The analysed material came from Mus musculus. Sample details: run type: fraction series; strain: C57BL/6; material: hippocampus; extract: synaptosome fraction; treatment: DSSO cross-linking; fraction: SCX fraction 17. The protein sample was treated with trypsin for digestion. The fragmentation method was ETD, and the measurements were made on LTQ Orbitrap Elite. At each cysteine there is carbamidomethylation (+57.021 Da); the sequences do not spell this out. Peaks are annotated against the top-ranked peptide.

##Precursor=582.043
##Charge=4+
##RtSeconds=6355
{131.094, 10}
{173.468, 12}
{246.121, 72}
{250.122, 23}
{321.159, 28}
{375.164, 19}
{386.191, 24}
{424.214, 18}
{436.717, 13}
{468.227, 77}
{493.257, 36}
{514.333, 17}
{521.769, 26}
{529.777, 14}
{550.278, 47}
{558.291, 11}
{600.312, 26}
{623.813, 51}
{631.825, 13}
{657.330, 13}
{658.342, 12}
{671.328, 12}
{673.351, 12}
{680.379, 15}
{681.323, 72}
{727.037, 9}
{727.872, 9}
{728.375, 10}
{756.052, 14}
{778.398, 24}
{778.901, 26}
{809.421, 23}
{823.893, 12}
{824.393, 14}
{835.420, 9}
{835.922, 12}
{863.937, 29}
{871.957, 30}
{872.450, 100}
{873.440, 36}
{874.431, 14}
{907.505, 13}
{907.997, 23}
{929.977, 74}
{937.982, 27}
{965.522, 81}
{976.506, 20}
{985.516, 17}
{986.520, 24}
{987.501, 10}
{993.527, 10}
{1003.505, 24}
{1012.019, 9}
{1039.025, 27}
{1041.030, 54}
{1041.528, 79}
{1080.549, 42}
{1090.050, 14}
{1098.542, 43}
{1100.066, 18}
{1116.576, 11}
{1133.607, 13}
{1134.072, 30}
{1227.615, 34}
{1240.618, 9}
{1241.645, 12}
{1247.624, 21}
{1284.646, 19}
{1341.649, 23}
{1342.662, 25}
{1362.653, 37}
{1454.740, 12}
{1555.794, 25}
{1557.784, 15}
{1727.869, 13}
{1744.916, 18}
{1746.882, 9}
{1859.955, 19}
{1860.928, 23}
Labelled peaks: [(673.351, "y6"), (131.094, "z1"), (246.121, "z2"), (375.164, "z3"), (600.312, "z5"), (657.330, "z6"), (386.191, "z7++"), (436.717, "z8++"), (985.516, "z9"), (493.257, "z9++"), (521.769, "z10++"), (550.278, "z11++"), (623.813, "z12++"), (681.323, "z13++"), (823.893, "z15++"), (873.440, "z16++"), (929.977, "z17++"), (1003.505, "z18++"), (1039.025, "z19++"), (250.122, "c2"), (321.159, "c3"), (468.227, "c4"), (680.379, "c6"), (809.421, "c7"), (965.522, "c8"), (1080.549, "c9"), (1227.615, "c10"), (1284.646, "c11"), (1341.649, "c12"), (671.328, "c12++"), (1454.740, "c13"), (727.872, "c13++"), (1555.794, "c14"), (778.398, "c14++"), (835.420, "c15++"), (863.937, "c16++"), (976.506, "c18++"), (1041.030, "c19++"), (1098.542, "c20++"), (658.342, "z6+H"), (986.520, "z9+H"), (1247.624, "z12+H"), (1362.653, "z13+H"), (1859.955, "z17+H"), (728.375, "c13++ isotope"), (778.901, "c14++ isotope"), (824.393, "z15++ isotope"), (835.922, "c15++ isotope"), (1041.528, "c19++ isotope"), (1342.662, "c12 isotope")]
Best match: MTAFIVERDFGGITNGKPEDK
P(correct): 99%
Modifications: none | Formula: C102H161N27O33S | Monoisotopic mass: 2324.1471 Da | Explained intensity: 74% | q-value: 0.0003 | Protein match: Complex I assembly factor ACAD9, mitochondrial (Acad9, Q8JZN5) | Residues whose order the peaks leave open: M1-T2, K17-P18